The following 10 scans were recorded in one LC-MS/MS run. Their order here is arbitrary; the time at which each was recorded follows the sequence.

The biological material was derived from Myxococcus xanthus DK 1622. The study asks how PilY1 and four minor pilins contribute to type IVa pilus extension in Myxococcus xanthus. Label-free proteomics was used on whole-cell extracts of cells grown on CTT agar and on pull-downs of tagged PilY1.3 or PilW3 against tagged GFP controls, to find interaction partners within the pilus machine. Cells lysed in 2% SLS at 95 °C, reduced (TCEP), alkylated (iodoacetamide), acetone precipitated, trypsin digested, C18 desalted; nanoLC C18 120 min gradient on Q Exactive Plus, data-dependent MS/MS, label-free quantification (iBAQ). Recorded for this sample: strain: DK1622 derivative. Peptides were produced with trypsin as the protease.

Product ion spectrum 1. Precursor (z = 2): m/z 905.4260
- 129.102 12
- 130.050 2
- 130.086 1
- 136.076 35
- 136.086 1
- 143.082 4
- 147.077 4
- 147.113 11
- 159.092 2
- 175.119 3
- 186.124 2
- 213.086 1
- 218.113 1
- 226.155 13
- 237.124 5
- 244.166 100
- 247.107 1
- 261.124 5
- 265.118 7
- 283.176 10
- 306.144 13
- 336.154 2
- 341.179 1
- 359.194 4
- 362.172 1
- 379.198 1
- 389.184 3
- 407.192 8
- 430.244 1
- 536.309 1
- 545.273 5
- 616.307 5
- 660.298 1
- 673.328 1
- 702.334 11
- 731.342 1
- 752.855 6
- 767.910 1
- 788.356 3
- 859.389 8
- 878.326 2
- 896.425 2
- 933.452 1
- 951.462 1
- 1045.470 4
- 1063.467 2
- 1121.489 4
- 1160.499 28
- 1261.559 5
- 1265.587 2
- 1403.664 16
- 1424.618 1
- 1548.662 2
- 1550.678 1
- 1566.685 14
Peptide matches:
* AAYTPGKFDQDAWDPK (confidence 99%)
Fragment annotation: 244.166 y2; 136.076 Imm-Y; 1403.664 y12; 1566.685 b14; 226.155 y2-H2O; 306.144 b3; 129.102 y1-H2O; 702.334 y12^2; 147.113 y1; 283.176 PGK internal; 407.192 b4; 859.389 y7; 265.118 YT internal; 752.855 y13^2; 237.124 YT-CO internal; 616.307 y5; 545.273 y4; 1121.489 y9; 359.194 y3; 143.082 b2; 389.184 b4-H2O; 186.124 GK internal; 159.092 Imm-W; 896.425 parent-H2O^2; 1265.587 b12; 336.154 AYT internal; 1548.662 b14-H2O; 247.107 YT-H2O internal; 341.179 y3-H2O; 362.172 YTP internal; 673.328 PGKFDQ internal; 130.086 y1-NH3; 951.462 b9; 933.452 b9-H2O; 430.244 PGKF internal; 213.086 DP internal; 731.342 y6; 379.198 a4
Eluted at 29.8 min

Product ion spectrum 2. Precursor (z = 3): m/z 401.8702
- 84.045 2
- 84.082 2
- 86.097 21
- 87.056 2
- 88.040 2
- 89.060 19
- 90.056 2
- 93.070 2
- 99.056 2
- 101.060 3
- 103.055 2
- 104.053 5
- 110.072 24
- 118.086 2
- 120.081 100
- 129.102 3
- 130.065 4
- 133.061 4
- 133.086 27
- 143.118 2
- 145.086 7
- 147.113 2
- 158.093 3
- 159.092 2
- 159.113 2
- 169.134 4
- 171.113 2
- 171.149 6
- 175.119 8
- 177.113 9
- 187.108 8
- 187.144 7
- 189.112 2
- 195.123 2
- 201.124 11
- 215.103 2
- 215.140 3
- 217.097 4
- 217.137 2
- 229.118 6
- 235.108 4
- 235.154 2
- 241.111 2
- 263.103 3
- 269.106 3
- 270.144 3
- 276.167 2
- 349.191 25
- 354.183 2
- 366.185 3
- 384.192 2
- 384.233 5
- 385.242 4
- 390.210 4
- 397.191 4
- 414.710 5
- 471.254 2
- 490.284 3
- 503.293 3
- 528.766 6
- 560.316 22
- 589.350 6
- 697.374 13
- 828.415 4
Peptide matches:
* FDLMHGINTR (confidence 99%)
Fragment annotation: 120.081 Imm-F; 349.191 y6^2; 110.072 Imm-H; 560.316 y5; 86.097 Imm-L/I; 697.374 y6; 201.124 DL-CO internal; 175.119 y1; 229.118 DL internal; 528.766 y9^2; 104.053 Imm-M; 414.710 y7^2; 235.108 a2; 390.210 y3; 828.415 y7; 269.106 MH internal; 263.103 b2; 503.293 y4; 158.093 y1-NH3; 143.118 GI-CO internal; 241.111 MH-CO internal; 471.254 y8^2; 171.113 GI internal; 88.040 Imm-D; 87.056 Imm-N; 276.167 y2
Eluted at 32.3 min

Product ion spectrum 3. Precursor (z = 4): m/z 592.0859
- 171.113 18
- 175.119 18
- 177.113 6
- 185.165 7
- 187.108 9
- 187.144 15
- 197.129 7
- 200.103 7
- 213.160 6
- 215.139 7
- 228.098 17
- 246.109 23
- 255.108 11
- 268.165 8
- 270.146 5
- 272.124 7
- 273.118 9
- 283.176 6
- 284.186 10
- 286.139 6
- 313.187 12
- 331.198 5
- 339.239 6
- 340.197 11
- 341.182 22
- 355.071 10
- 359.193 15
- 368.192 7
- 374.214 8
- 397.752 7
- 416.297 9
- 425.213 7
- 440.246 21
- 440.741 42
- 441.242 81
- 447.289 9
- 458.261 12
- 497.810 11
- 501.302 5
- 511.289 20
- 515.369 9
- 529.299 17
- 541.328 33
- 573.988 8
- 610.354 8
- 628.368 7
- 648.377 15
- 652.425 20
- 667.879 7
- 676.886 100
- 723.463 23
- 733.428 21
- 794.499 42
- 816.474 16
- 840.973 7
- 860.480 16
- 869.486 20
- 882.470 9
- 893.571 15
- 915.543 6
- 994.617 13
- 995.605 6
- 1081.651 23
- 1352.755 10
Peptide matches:
* SGTLVAVGGGTIGDVSTVAAHVLKR (confidence 99%)
Fragment annotation: 676.886 y13^2; 794.499 y7; 541.328 y10^2; 1081.651 y10; 246.109 b3; 723.463 y6; 341.182 b4-H2O; 733.428 y14^2; 440.246 b5-H2O; 511.289 b6-H2O; 652.425 y5; 869.486 y18^2; 171.113 VA internal; 175.119 y1; 228.098 b3-H2O; 529.299 b6; 860.480 y18-H2O^2; 187.144 TL-CO internal; 648.377 y12^2; 359.193 b4; 893.571 y8; 994.617 y9; 458.261 b5; 497.810 y9^2; 1352.755 y13; 273.118 GGGT internal; 187.108 VS internal; 515.369 y4; 447.289 y8^2; 882.470 b11-H2O; 416.297 y3; 610.354 b7-H2O; 397.752 y7^2; 628.368 b7; 272.124 GDV internal; 197.129 TL-H2O internal; 215.139 TL internal; 185.165 LV-CO internal; 840.973 y17^2; 667.879 y13-H2O^2; 286.139 IGD internal; 213.160 LV internal; 501.302 a6; 331.198 a4
Eluted at 52.8 min

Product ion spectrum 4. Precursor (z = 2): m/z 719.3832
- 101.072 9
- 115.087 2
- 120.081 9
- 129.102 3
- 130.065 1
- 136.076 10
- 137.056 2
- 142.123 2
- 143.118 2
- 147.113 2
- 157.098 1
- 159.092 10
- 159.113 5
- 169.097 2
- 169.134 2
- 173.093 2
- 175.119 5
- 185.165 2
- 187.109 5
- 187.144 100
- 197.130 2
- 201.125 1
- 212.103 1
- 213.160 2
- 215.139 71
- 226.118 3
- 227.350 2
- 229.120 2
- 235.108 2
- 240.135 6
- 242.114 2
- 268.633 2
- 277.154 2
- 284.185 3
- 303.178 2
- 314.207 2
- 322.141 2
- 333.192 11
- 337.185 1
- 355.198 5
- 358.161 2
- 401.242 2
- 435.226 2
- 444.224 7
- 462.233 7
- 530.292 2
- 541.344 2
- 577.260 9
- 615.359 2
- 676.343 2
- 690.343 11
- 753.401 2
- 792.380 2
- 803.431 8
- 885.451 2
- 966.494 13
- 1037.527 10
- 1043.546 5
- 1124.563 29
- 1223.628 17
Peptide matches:
* TLVSAYLLDEWK (confidence 99%)
Fragment annotation: 187.144 a2; 215.139 b2; 1124.563 y9; 1223.628 y10; 966.494 y7; 333.192 y2; 690.343 y5; 1037.527 y8; 159.092 Imm-W; 136.076 Imm-Y; 577.260 y4; 803.431 y6; 444.224 y3-H2O; 462.233 y3; 187.109 VS internal; 159.113 VS-CO internal; 129.102 y1-H2O; 314.207 b3; 213.160 LV internal; 322.141 SAY internal; 169.097 VS-H2O internal; 185.165 LV-CO internal; 229.120 LD internal; 147.113 y1; 197.130 b2-H2O; 358.161 LDE internal; 235.108 AY internal; 435.226 SAYL internal; 277.154 YL internal; 401.242 b4; 201.125 LD-CO internal
Eluted at 58.7 min

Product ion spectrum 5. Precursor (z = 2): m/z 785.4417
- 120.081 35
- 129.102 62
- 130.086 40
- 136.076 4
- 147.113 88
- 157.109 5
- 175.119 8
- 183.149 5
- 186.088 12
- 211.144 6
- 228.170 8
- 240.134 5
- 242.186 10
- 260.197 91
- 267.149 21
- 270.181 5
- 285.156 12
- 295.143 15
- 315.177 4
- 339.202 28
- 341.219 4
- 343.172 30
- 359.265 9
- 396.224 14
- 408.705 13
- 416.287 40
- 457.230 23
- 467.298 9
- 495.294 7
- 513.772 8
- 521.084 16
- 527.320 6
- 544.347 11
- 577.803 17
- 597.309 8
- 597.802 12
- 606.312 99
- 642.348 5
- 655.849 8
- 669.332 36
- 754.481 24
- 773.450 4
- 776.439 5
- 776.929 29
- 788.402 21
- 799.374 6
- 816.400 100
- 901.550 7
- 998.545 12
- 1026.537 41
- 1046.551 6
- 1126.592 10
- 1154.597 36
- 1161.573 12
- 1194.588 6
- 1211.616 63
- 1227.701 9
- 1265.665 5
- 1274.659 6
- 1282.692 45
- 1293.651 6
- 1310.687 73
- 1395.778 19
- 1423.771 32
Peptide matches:
* RGEPTQFPLQGVIK (confidence 99%)
Fragment annotation: 816.400 b7; 606.312 b11^2; 260.197 y2; 147.113 y1; 1310.687 b12; 1211.616 b11; 129.102 y1-H2O; 1282.692 a12; 1026.537 b9; 130.086 y1-NH3; 416.287 y4; 669.332 b6; 1154.597 b10; 120.081 Imm-F; 1423.771 b13; 343.172 b3; 776.929 parent-NH3^2; 339.202 PLQ internal; 754.481 y7; 457.230 b8^2; 788.402 a7; 1395.778 a13; 577.803 b10^2; 396.224 PLQG internal; 408.705 b7^2; 998.545 a9; 186.088 QG internal; 597.802 b11-NH3^2; 285.156 QGV internal; 544.347 y5; 242.186 y2-H2O; 1227.701 y11; 359.265 y3; 513.772 b9^2; 655.849 b12^2; 597.309 b11-H2O^2; 901.550 y8; 495.294 PLQGV internal; 527.320 y5-NH3; 211.144 PL internal; 1194.588 b11-NH3; 1293.651 b12-NH3; 799.374 b7-NH3; 183.149 PL-CO internal; 270.181 GVI internal; 776.439 parent-H2O^2; 315.177 a3
Eluted at 38.5 min

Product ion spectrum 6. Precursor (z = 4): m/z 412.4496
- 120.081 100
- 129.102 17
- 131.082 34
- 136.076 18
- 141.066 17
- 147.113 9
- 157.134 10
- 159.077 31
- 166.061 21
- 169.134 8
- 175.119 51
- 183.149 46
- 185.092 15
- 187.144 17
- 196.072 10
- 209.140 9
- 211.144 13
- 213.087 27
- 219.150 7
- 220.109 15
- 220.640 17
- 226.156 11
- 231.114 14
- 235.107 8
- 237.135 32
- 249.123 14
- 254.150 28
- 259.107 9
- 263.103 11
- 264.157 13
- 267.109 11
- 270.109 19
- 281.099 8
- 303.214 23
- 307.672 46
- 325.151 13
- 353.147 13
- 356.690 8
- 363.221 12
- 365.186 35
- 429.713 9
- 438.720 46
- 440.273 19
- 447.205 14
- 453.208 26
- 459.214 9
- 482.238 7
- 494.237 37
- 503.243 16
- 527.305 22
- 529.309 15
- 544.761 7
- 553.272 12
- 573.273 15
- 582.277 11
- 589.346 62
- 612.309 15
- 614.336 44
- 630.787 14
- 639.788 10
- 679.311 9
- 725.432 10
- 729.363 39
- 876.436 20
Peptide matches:
* GTLPDGTEFDSSHKR (confidence 99%)
Fragment annotation: 120.081 Imm-F; 175.119 y1; 307.672 y5^2; 183.149 LP-CO internal; 438.720 y7^2; 614.336 y5; 729.363 y6; 494.237 y8-H2O^2; 365.186 y6^2; 131.082 a2; 159.077 b2; 254.150 b3-H2O; 213.087 PD internal; 303.214 y2; 527.305 y4; 876.436 y7; 270.109 PDG internal; 440.273 y3; 141.066 b2-H2O; 220.640 y3^2; 503.243 y8^2; 185.092 PD-CO internal; 573.273 y10-H2O^2; 630.787 y11-H2O^2; 264.157 y4^2; 211.144 LP internal; 263.103 FD internal; 582.277 y10^2; 639.788 y11^2; 459.214 y12^3; 429.713 y7-H2O^2; 679.311 y12-H2O^2; 235.107 FD-CO internal; 544.761 y9-H2O^2
Eluted at 14.9 min

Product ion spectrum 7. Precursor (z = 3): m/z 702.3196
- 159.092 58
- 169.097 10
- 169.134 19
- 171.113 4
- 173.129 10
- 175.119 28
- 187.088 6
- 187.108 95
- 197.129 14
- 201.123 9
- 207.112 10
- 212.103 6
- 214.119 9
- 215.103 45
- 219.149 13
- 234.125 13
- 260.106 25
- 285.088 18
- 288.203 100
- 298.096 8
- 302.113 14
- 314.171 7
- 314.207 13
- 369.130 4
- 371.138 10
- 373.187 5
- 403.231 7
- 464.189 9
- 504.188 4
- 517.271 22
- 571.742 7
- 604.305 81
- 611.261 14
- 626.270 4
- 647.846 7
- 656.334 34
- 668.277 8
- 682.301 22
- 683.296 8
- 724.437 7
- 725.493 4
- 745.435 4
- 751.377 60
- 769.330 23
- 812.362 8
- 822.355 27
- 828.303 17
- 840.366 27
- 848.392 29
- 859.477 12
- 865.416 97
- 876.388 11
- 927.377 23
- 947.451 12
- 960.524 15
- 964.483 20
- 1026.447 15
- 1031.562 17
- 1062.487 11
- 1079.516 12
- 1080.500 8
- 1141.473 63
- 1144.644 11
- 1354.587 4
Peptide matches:
* DVVC[+57.0215]HASAWDVNFSNDLR (confidence 99%)
Fragment annotation: 288.203 y2; 865.416 y7; 187.108 a2; 604.305 y5; 1141.473 b10; 751.377 y6; 159.092 Imm-W; 215.103 b2; 848.392 y7-NH3; 175.119 y1; 840.366 b8; 822.355 b8-H2O; 260.106 VC[+57.0215] internal; 769.330 b7; 682.301 b6; 517.271 y4; 964.483 y8; 1026.447 b9; 302.113 WD internal; 611.261 b5; 1079.516 y9; 947.451 y8-NH3; 1062.487 y9-NH3; 214.119 VN internal; 298.096 C[+57.0215]H internal; 314.171 b3; 403.231 y3; 1354.587 b12
Eluted at 43.8 min

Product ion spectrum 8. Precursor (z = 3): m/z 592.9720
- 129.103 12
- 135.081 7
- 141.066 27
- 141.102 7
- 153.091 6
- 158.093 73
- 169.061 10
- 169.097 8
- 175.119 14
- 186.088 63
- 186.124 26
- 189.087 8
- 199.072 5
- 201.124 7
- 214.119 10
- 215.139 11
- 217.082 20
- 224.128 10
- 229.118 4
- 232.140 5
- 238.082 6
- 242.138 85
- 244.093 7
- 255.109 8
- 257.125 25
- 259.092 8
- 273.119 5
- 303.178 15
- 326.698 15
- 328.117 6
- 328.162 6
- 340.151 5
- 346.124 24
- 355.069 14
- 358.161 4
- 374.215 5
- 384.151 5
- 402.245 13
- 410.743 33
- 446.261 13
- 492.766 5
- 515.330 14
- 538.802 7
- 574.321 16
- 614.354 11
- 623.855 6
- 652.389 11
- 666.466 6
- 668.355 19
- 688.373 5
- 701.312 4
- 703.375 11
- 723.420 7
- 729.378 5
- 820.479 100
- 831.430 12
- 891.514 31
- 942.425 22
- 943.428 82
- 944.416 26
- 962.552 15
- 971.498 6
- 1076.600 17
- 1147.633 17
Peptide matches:
* NASEEVANAAPAHLVAGR (confidence 99%)
Fragment annotation: 820.479 y8; 158.093 a2; 186.088 b2; 410.743 y8^2; 891.514 y9; 257.125 ANA internal; 346.124 SEE internal; 217.082 SE internal; 1076.600 y11; 1147.633 y12; 574.321 y12^2; 962.552 y10; 303.178 y3; 326.698 y6^2; 515.330 y5; 175.119 y1; 402.245 y4; 446.261 y9^2; 652.389 y6; 169.061 b2-NH3; 255.109 b3-H2O; 259.092 EE internal; 189.087 SE-CO internal; 169.097 AP internal; 723.420 y7; 538.802 y11^2; 201.124 EV-CO internal; 141.102 AP-CO internal; 328.162 ANAA internal; 623.855 y13^2; 384.151 b4-H2O; 232.140 y2; 340.151 EEV-H2O internal; 199.072 SE-H2O internal; 688.373 y14^2; 273.119 b3; 229.118 EV internal; 701.312 b7; 358.161 EEV internal
Eluted at 24.8 min

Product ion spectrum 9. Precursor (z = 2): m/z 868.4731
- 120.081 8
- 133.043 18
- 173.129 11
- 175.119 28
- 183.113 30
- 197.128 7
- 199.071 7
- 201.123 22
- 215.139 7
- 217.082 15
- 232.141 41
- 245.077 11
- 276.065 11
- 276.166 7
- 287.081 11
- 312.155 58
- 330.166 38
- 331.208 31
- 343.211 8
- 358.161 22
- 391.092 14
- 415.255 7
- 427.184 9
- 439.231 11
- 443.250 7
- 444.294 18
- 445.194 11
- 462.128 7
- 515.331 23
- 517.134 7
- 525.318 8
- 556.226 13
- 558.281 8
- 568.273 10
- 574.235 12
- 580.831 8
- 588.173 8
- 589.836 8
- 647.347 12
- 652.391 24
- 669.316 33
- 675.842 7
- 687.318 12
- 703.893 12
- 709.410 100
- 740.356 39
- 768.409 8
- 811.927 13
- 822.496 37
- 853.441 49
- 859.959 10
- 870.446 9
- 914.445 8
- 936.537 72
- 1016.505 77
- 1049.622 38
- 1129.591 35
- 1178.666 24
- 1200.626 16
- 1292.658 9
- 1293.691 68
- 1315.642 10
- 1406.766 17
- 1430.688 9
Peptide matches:
* ISEIDELNIGHAIVGR (confidence 99%)
Fragment annotation: 709.410 y7; 936.537 y9; 1293.691 y12; 312.155 b3-H2O; 232.141 y2; 330.166 b3; 1049.622 y10; 822.496 y8; 669.316 b6-H2O; 331.208 y3; 183.113 b2-H2O; 175.119 y1; 652.391 y6; 1178.666 y11; 515.331 y5; 201.123 b2; 358.161 EID internal; 444.294 y4; 1406.766 y13; 217.082 SE internal; 811.927 y15^2; 647.347 y12^2; 703.893 y13^2; 687.318 b6; 245.077 DE internal; 445.194 SEID internal; 173.129 a2; 859.959 parent-NH3^2; 1292.658 b12; 768.409 y14^2; 589.836 y11^2; 558.281 b5; 914.445 b8; 580.831 y11-H2O^2; 525.318 y10^2; 415.255 a4; 199.071 SE-H2O internal; 443.250 b4
Eluted at 43.2 min

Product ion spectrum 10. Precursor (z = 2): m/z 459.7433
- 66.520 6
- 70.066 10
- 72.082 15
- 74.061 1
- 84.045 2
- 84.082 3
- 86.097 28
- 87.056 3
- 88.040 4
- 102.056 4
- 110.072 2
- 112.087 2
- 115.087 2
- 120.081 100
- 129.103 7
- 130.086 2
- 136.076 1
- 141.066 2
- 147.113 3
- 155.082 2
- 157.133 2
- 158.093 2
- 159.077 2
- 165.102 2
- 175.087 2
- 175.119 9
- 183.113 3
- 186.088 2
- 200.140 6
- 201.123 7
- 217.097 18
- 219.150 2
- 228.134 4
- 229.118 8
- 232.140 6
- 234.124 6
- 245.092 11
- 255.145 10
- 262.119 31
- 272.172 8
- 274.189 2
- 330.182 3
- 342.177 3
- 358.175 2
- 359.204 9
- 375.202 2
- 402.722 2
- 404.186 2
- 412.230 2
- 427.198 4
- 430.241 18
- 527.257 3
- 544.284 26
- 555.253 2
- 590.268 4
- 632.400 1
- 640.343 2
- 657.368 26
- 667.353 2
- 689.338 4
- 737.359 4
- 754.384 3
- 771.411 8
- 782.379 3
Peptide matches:
* FNLNASPR (confidence 99%)
Fragment annotation: 120.081 Imm-F; 262.119 b2; 86.097 Imm-L/I; 657.368 y6; 544.284 y5; 430.241 y4; 245.092 b2-NH3; 70.066 Imm-P; 255.145 y2-NH3; 175.119 y1; 359.204 y3; 771.411 y7; 272.172 y2; 200.140 NL-CO internal; 234.124 a2; 228.134 NL internal; 527.257 y5-NH3; 87.056 Imm-N; 754.384 y7-NH3; 342.177 y3-NH3; 158.093 y1-NH3; 186.088 NA internal; 159.077 AS internal; 375.202 b3; 112.087 Imm-R-NH3; 358.175 b3-NH3; 412.230 y4-H2O; 141.066 AS-H2O internal; 640.343 y6-NH3
Eluted at 19.6 min